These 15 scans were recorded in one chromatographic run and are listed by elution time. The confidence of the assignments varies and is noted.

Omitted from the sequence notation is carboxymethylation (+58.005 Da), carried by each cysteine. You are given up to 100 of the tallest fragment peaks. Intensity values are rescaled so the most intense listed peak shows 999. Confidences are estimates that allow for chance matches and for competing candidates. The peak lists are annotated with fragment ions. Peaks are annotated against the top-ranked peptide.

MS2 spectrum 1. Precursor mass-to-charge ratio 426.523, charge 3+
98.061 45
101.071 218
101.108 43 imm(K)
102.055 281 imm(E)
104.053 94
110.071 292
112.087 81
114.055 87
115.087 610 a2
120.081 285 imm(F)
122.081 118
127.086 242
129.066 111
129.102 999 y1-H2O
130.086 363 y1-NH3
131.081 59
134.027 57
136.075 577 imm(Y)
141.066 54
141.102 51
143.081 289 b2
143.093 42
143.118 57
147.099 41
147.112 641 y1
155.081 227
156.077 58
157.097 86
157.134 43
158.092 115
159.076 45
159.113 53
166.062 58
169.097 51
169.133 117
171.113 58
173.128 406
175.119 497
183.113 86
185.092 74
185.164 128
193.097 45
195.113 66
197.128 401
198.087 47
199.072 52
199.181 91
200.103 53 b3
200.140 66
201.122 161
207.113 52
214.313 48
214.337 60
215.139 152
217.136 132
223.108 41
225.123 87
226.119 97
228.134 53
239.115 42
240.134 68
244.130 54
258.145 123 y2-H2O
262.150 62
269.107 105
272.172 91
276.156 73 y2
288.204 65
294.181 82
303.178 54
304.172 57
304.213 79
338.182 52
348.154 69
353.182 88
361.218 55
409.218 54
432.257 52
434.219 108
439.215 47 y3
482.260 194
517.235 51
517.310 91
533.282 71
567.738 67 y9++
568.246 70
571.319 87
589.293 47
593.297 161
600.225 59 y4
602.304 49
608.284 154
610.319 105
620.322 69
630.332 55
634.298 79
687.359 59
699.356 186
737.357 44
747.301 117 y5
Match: AAGSDKFCYEK as its M+1 isotope, confident, 99%
Elemental formula: C55H81N13O20S; Matched intensity: 36%

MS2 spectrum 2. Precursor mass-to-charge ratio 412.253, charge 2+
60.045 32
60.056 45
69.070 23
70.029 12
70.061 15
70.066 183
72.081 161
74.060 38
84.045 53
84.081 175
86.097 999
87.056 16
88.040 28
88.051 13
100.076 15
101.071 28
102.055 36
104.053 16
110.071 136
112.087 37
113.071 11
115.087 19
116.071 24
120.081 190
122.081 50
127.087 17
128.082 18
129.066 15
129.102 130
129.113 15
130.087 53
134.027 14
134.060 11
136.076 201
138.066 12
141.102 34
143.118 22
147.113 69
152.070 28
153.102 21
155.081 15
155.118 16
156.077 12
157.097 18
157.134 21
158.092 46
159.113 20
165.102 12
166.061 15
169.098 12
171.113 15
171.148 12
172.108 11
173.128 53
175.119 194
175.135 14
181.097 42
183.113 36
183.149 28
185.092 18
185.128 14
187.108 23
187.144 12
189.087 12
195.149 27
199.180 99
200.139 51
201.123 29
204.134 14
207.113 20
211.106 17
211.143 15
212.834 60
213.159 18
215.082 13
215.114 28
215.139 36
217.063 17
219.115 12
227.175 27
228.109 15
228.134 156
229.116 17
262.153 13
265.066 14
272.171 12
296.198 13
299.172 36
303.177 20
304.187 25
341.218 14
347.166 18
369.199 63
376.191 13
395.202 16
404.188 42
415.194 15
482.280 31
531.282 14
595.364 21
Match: none found

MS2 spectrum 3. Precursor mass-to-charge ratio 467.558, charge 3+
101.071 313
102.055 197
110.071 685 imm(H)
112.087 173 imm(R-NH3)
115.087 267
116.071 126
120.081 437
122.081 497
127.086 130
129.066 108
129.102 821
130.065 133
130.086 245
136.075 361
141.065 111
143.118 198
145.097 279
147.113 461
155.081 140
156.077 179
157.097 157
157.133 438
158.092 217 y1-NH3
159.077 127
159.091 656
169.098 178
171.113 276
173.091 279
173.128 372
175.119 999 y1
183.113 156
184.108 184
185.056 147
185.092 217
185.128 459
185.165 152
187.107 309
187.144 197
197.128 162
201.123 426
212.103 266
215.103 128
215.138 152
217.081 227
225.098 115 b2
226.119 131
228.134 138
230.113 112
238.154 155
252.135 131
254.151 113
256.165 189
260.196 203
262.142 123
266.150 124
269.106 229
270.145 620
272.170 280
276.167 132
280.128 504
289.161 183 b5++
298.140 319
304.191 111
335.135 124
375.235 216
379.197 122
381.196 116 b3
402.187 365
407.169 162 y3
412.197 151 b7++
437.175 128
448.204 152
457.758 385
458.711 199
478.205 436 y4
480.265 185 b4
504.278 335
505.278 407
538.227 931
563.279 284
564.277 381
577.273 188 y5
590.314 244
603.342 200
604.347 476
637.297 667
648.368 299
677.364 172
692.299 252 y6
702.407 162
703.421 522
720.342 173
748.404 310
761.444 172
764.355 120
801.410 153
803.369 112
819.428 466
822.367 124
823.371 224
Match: SHRVPMDVACAR as its M+1 isotope, probable, 90%
Elemental formula: C56H94N20O18S2; Matched intensity: 14%; From protein: Plectin (PLEC, A0A5F4WBT7)

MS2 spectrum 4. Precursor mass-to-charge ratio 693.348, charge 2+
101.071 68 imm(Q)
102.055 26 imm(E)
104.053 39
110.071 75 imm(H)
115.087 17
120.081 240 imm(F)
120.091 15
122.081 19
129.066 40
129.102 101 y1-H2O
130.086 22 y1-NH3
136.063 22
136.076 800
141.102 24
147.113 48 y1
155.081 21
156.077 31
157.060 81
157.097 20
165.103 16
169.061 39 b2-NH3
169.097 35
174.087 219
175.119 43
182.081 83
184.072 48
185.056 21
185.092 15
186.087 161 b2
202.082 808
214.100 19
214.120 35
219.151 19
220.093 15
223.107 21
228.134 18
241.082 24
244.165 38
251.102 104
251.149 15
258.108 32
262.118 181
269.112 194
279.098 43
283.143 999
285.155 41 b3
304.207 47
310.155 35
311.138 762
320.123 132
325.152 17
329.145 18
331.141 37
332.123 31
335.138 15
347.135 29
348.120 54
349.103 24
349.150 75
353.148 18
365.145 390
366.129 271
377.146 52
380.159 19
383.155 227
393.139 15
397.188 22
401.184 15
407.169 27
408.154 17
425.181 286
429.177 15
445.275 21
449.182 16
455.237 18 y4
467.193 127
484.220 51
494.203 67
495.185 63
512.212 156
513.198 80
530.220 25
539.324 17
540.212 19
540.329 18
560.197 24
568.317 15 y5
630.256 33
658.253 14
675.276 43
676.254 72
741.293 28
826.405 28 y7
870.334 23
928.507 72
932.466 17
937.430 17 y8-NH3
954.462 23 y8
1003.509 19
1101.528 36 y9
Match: GQVFQEELGNHK, likely, 70%

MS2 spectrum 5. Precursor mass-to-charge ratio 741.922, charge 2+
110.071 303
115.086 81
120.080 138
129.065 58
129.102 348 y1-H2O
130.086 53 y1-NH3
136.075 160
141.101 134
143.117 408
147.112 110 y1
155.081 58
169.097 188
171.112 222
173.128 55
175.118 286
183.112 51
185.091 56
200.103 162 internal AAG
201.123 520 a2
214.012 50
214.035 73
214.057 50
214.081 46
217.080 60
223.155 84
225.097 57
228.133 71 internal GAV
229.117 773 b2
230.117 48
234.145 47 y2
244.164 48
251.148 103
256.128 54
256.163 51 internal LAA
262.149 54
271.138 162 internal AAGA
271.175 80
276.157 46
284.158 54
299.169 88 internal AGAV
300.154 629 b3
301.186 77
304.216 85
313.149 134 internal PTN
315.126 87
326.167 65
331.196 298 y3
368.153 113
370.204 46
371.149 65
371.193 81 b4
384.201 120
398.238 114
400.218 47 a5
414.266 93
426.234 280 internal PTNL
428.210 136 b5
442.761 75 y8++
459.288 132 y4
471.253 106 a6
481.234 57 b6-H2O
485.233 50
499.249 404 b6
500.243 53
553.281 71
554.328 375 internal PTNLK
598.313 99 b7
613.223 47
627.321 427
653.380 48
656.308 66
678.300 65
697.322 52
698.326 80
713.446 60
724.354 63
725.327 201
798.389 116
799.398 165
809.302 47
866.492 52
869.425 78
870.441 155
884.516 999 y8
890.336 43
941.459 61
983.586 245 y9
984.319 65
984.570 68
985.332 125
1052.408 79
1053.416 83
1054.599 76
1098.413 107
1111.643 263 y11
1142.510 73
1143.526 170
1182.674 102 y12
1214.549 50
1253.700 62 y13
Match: DLAAGAVPTNLKPSK as its M+1 isotope, confident, 99%
Elemental formula: C65H112N18O21; Matched intensity: 50%; From protein: Microtubule associated protein 1A (MAP1A, F7HYN0)

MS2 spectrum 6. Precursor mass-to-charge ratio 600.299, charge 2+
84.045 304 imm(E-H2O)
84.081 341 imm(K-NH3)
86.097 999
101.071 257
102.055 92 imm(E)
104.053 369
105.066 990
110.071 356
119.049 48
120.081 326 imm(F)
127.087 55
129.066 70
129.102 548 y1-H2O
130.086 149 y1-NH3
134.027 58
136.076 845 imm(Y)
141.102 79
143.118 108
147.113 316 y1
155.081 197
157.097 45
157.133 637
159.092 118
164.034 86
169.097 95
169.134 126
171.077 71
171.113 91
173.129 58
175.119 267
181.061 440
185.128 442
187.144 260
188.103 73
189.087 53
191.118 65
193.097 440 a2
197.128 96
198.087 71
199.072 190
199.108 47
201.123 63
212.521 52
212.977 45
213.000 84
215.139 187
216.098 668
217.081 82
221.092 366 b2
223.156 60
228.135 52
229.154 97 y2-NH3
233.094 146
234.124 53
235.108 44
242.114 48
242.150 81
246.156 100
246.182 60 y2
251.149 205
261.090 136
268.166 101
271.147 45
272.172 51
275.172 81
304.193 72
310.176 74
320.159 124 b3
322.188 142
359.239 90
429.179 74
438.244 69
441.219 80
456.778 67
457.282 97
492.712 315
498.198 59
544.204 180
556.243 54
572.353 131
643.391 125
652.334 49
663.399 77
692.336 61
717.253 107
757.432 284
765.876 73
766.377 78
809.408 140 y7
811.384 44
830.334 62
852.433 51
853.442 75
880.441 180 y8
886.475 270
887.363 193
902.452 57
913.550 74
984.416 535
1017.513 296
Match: GYVASEEAFVK, likely, 65%

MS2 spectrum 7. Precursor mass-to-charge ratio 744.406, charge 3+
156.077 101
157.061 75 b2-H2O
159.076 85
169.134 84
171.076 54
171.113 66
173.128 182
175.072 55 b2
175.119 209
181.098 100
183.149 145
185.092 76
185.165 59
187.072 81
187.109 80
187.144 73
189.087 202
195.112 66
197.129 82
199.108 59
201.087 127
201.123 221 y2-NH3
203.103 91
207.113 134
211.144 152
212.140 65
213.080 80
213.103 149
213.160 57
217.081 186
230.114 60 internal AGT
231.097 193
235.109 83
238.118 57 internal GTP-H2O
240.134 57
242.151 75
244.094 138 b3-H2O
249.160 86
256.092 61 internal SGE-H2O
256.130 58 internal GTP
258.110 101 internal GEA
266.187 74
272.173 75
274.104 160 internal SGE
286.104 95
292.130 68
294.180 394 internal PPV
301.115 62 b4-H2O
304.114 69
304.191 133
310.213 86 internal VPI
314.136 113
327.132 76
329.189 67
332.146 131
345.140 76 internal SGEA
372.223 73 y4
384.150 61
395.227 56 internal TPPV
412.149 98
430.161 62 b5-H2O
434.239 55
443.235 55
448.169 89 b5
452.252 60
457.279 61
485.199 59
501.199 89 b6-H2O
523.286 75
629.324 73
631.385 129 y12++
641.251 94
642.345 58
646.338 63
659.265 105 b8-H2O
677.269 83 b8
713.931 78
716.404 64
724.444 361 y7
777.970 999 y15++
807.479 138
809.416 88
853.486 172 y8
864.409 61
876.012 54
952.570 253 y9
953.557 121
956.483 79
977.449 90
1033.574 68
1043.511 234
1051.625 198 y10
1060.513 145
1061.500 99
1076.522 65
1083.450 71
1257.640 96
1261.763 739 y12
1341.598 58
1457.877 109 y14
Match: SSSGEAGTPPVPIVVEPVRPGAK, probable, 90%
Elemental formula: C98H163N27O32; Matched intensity: 43%

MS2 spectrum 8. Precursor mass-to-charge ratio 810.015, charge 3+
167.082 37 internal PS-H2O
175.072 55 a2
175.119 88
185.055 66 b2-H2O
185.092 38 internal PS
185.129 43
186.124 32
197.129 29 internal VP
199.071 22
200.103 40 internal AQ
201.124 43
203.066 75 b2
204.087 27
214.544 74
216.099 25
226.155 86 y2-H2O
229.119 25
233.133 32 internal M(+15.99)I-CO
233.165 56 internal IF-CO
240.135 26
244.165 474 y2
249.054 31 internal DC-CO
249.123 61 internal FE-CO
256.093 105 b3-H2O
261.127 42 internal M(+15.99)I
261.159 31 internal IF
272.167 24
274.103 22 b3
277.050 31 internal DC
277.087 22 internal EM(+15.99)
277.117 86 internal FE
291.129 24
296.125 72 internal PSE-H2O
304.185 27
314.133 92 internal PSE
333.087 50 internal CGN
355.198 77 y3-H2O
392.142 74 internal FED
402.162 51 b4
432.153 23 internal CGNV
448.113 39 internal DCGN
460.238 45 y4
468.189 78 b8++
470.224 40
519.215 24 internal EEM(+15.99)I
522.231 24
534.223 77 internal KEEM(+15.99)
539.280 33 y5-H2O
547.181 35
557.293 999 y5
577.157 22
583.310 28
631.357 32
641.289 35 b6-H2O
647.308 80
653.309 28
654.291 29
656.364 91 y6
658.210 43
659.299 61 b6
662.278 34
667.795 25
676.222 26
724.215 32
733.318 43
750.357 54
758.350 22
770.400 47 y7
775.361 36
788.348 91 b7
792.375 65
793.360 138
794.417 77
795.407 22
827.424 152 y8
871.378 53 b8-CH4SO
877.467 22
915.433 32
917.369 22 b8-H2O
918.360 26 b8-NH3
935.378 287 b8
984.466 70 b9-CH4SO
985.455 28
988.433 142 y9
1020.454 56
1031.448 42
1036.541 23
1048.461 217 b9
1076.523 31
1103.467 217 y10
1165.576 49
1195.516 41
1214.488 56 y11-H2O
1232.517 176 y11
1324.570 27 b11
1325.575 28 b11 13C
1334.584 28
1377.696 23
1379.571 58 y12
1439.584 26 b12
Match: DSAQKEEM(+15.99)IFEDCGNVPSEPK as its M+1 isotope, confident, 99%
Elemental formula: C100H155N25O41S2; Matched intensity: 74%; From protein: Sodium/potassium-transporting ATPase subunit beta (ATP1B1, A0A5F4W9X4)

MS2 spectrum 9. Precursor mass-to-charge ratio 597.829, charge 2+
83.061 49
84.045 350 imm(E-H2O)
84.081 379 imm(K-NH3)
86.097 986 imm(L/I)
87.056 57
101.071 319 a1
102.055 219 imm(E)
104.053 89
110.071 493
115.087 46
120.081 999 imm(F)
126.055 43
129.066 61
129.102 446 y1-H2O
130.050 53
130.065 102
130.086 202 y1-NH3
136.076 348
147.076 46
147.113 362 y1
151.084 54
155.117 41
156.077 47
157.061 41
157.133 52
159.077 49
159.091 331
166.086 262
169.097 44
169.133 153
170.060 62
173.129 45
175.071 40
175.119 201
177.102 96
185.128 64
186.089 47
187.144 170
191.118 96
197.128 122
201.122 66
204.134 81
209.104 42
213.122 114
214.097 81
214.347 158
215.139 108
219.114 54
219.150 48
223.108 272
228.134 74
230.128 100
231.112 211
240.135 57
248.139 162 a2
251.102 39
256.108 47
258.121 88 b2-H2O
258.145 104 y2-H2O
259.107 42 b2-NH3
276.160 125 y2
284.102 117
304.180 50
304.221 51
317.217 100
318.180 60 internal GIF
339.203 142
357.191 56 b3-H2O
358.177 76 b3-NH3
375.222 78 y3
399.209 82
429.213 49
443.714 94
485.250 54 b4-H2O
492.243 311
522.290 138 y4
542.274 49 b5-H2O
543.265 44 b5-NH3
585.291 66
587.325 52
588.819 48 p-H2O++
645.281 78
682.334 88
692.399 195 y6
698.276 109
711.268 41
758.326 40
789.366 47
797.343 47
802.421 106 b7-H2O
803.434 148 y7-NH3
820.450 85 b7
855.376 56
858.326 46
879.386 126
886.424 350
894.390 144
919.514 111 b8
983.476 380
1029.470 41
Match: QFVQGIFVEK, confident, 99%
Elemental formula: C57H87N13O15; Matched intensity: 44%

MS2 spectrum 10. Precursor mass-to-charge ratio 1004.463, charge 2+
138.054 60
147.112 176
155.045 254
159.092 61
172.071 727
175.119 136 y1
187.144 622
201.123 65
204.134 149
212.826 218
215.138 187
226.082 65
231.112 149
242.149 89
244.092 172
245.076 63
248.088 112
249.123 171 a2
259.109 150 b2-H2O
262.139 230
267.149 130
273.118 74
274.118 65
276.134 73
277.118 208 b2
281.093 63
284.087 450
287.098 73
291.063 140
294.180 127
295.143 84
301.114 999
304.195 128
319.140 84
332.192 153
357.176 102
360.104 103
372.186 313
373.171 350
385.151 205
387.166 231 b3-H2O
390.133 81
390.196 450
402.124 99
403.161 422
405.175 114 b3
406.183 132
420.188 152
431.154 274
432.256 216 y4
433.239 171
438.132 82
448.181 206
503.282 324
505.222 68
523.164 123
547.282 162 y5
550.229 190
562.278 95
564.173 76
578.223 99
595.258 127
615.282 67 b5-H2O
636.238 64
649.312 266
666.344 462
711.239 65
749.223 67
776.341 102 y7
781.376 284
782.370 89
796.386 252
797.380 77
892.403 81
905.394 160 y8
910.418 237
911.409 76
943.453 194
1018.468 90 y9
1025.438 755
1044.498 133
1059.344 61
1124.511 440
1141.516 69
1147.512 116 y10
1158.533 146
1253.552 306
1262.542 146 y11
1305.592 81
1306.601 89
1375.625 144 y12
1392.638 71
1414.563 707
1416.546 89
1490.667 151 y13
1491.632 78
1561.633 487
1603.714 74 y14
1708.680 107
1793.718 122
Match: EFQLDLDEIENDN(+0.98)GTVR, probable, 85%
Elemental formula: C84H130N22O35; Matched intensity: 13%

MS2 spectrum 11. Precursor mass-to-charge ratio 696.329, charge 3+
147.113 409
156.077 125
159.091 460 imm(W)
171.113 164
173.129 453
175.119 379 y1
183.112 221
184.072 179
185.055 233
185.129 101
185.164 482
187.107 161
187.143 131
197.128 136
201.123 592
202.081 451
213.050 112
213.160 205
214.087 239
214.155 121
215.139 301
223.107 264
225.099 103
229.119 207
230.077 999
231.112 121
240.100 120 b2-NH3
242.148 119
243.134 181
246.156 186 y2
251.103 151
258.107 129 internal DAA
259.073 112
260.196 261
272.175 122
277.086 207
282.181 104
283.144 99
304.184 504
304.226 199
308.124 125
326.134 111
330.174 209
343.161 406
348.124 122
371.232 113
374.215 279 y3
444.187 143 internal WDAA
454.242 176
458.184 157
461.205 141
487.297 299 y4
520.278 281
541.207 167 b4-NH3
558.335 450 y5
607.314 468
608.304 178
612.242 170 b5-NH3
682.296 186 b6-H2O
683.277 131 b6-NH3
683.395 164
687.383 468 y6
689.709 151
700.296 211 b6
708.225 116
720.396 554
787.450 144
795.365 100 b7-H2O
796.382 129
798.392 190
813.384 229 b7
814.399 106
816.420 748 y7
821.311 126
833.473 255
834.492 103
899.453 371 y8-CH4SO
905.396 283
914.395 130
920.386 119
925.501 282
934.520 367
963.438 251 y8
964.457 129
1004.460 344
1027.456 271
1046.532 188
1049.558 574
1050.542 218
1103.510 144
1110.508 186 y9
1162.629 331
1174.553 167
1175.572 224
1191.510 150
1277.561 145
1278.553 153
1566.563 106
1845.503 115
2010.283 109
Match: QQWDAAIYFM(+15.99)EEALQAR as its M+1 isotope, confident, 99%
Elemental formula: C93H136N24O29S; Matched intensity: 24%; From protein: Dynamin-like GTPase OPA1, mitochondrial (OPA1, U3DNY8)

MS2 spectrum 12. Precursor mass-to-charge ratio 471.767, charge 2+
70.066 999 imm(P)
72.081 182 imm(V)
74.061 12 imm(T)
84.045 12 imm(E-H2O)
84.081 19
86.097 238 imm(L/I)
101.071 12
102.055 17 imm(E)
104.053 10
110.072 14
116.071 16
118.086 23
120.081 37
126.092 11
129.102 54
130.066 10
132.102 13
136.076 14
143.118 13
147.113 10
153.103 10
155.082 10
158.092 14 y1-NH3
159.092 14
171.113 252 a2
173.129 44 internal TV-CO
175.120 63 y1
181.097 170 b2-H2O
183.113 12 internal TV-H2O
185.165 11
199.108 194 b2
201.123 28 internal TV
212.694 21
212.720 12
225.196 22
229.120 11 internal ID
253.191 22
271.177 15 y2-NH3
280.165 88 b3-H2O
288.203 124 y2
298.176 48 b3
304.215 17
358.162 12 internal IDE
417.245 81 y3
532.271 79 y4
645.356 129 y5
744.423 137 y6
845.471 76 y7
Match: PTVIDEIR, confident, 99%
Elemental formula: C41H71N11O14; Matched intensity: 88%

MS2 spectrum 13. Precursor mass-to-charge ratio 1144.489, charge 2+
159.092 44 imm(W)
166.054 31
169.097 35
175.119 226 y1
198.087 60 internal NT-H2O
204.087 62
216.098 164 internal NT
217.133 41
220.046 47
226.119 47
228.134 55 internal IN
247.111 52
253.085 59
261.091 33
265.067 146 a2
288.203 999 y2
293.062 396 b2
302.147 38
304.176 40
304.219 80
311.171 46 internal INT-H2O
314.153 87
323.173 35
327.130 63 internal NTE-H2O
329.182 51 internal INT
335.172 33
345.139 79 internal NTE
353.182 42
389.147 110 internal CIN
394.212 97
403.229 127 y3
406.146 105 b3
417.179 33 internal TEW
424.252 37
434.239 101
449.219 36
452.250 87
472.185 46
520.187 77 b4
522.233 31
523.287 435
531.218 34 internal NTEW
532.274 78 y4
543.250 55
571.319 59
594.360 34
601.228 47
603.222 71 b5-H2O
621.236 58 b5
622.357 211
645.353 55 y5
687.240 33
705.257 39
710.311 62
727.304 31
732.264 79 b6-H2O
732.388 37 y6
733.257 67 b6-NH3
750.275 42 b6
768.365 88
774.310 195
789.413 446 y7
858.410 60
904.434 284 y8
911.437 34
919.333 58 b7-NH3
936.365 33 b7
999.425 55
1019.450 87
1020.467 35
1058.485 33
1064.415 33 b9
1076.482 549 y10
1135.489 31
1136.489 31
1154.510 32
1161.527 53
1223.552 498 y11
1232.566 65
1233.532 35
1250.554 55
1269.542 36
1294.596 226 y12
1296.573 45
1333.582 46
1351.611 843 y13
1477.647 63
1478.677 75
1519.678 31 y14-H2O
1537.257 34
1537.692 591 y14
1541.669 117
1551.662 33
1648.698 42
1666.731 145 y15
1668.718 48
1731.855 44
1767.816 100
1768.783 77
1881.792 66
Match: MCINTEWGAFGDDGSLEDIR as its M+1 isotope, confident, 99%
Elemental formula: C96H143N25O36S2; Matched intensity: 64%

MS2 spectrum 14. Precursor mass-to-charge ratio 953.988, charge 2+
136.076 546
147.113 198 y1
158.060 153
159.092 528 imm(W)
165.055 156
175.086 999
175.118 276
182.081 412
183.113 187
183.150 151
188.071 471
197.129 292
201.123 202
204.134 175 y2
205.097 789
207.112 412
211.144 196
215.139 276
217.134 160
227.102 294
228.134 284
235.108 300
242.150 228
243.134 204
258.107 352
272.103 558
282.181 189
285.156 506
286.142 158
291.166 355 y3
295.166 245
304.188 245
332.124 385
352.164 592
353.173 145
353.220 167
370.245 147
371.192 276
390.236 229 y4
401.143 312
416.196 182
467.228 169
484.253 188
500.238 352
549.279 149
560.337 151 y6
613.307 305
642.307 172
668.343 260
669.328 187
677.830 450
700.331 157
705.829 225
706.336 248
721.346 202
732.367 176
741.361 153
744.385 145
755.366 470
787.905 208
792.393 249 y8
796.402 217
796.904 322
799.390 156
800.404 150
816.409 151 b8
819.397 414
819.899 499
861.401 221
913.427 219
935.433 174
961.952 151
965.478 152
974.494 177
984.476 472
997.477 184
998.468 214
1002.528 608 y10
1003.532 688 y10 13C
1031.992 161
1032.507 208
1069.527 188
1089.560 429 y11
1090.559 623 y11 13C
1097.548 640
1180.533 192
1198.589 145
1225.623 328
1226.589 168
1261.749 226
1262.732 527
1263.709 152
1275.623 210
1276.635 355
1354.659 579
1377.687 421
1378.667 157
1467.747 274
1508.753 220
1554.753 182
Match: IGVGAMTWSPLACGIVSGK as its M+2 isotope, probable, 90%
Elemental formula: C84H137N21O25S2; Matched intensity: 15%

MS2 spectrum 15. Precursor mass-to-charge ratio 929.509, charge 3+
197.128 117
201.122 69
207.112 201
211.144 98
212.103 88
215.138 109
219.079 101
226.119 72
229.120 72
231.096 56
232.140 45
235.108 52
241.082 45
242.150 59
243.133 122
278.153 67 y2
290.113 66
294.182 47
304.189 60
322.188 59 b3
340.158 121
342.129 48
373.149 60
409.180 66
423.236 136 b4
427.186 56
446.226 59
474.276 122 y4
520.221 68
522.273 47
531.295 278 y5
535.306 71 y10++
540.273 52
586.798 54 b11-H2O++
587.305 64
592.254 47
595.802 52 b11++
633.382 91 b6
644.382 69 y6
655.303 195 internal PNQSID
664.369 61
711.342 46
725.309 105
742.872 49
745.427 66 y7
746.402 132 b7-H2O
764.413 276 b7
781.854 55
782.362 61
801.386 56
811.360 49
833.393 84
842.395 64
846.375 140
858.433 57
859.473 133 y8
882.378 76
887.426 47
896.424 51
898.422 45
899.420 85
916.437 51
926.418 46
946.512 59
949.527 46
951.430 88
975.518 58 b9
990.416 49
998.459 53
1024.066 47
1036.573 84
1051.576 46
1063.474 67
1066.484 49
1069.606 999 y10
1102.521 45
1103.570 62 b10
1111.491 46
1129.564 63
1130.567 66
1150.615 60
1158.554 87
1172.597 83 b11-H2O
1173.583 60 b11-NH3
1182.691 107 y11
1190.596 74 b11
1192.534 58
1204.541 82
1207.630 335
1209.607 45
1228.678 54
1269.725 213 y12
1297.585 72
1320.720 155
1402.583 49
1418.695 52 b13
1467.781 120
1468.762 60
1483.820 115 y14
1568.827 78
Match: AIHTPLMPNQSIDVSLPLNTLGPVMK, confident, 99%
Elemental formula: C124H208N32O36S2; Matched intensity: 40%

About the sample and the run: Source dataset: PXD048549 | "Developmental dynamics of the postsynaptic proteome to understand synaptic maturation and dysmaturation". Organisms in this study: Callithrix jacchus and Mus musculus. The study tracks how the protein composition of the postsynaptic density changes during brain development in mice (2 to 12 weeks) and common marmosets (0 to 24 months) using label-free proteomics of purified postsynaptic density fractions. This dataset holds a single marmoset brain run, so it supports no within-dataset comparison. The protease here was trypsin. MS instrument: Q Exactive HF-X | fragmentation: HCD.